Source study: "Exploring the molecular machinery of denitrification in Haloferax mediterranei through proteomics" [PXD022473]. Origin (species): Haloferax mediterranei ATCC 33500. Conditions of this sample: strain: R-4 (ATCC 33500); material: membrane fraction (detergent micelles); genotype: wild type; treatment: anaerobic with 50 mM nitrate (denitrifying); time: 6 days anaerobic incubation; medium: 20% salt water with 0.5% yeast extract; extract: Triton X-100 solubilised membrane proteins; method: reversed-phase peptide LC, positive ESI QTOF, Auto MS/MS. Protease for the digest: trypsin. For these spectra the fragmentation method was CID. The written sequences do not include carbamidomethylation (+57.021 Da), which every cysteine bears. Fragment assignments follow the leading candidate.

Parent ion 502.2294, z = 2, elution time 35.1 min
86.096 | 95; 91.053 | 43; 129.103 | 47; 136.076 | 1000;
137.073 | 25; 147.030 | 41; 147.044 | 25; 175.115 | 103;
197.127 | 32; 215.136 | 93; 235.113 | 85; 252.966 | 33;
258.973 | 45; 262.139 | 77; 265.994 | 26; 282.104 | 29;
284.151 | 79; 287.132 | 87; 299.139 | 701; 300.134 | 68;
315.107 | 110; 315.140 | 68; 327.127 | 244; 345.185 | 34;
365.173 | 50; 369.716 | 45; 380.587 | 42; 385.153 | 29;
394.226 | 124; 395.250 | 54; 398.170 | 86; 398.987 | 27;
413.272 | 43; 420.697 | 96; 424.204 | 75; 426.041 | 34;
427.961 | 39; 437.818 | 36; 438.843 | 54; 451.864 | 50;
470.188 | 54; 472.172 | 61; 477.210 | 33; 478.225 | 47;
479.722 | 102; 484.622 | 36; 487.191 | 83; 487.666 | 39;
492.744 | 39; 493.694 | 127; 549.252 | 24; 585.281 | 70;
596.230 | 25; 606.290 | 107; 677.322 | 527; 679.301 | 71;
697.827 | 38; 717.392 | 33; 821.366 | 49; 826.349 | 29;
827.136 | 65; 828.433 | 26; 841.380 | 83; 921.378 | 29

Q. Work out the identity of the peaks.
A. 262.139 = y2 | 606.290 = y5 | 677.322 = y6 | 420.697 = y7++ | 398.170 = b3 | 129.103 = y1-H2O | 299.139 = a2 | 136.076 = imm. Y

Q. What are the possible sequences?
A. YYAGWTDK
Posterior probability: 0.90
Also possible: none

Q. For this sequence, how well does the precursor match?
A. Theory gives m/z 502.2296; the error is then -0.4 ppm.

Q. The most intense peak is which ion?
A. That peak, m/z 136.076, is imm. Y: the immonium ion of tyrosine.

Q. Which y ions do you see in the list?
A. y2, y5, y6 and y7.